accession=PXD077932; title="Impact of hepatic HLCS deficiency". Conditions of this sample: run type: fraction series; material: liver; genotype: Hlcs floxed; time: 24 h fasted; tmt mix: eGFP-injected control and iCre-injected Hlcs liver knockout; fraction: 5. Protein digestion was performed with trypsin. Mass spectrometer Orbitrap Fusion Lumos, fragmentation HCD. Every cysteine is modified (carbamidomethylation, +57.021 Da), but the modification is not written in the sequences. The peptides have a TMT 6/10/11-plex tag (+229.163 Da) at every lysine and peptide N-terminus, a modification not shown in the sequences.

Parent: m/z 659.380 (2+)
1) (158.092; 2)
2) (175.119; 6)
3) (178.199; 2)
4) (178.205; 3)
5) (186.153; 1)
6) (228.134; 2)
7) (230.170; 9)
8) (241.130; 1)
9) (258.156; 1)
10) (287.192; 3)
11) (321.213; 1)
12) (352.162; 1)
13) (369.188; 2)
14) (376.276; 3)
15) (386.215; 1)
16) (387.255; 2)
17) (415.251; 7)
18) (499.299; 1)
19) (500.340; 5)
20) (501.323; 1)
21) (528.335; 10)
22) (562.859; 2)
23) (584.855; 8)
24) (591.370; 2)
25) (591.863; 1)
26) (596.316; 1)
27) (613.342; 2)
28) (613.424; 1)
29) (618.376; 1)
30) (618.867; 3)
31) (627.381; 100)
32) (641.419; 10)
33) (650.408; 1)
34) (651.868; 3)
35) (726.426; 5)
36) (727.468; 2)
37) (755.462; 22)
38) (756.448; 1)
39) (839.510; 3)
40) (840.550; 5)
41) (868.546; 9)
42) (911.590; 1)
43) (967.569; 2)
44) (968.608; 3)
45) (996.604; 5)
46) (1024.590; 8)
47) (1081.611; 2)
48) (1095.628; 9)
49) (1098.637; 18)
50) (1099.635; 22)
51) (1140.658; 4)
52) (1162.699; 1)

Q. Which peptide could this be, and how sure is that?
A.
1. GQILNIQM(ox)R	99%

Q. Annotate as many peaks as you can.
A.
175.119: y1 +R
287.192: b1 +G
415.251: b2 +Q
528.335: b3 +I
641.419: b4 +L
755.462: b5 +N
868.546: b6 +I
996.604: b7 +Q
158.092: y1-NH3
258.156: y2-CH4SO
386.215: y3-CH4SO
499.299: y4-CH4SO
613.342: y5-CH4SO
726.426: y6-CH4SO
839.510: y7-CH4SO
967.569: y8-CH4SO
387.255: a2
500.340: a3
613.424: a4
727.468: a5
840.550: a6
968.608: a7
627.381: prec-CH4SO 2+
230.170: intact tag

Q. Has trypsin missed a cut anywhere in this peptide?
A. Zero missed sites.

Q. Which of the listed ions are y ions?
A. y1.